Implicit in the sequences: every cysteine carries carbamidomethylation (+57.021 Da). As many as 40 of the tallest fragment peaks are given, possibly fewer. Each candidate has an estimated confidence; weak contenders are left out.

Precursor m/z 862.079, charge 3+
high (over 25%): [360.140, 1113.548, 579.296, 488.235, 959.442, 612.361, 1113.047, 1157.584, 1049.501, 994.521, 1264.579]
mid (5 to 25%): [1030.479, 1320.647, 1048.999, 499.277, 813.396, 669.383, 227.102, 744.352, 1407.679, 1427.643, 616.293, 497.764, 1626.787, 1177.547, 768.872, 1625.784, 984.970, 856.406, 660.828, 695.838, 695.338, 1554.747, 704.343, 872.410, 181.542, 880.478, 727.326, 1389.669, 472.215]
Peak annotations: int(PE) = 227.10, y3+ = 360.14, int(SQQQ) = 472.22, y4+ = 488.24, b9++ = 497.76, b4+ = 499.28, b10++ = 579.30, b5+ = 612.36, y5+ = 616.29, b11++ = 660.83, b6+ = 669.38, b12-H2O++ = 695.34, b12-H2O++ 13C = 695.84, b12++ = 704.34, y6-NH3+ = 727.33, y6+ = 744.35, b13-H2O++ = 768.87, b14++ = 813.40, parent-NH3+++ = 856.41, y7+ = 872.41, b8+ = 880.48, y8+ = 959.44, b17++ = 984.97, b9+ = 994.52, y9+ = 1030.48, b18++ = 1049.00, b18++ 13C = 1049.50, b19++ = 1113.05, b19++ 13C = 1113.55, b10+ = 1157.58, y10+ = 1177.55, y11+ = 1264.58, b11+ = 1320.65, b12-H2O+ = 1389.67, b12+ = 1407.68, y12+ = 1427.64, b13+ = 1554.75, b14+ = 1625.78, b14+ 13C = 1626.79
Possible sequences:
1) RGWVLGPNNYYSFASQQQKPED (99%)
PTMs: none | Elemental formula: C116H166N32O36 | Theoretical neutral mass: 2583.2142 Da | Matched intensity: 99% | Cleavage: one end was not made by the enzyme | Order not fixed by the main ion series: R1-V4, P7-N8, P20-D22

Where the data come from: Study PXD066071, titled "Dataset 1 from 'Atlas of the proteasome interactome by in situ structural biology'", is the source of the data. Sample from Homo sapiens. Recorded for this sample: treatment: in situ SDA crosslinking with UV; fraction: SEC fraction 9. The proteins were cleaved with trypsin. Recorded on Orbitrap Eclipse.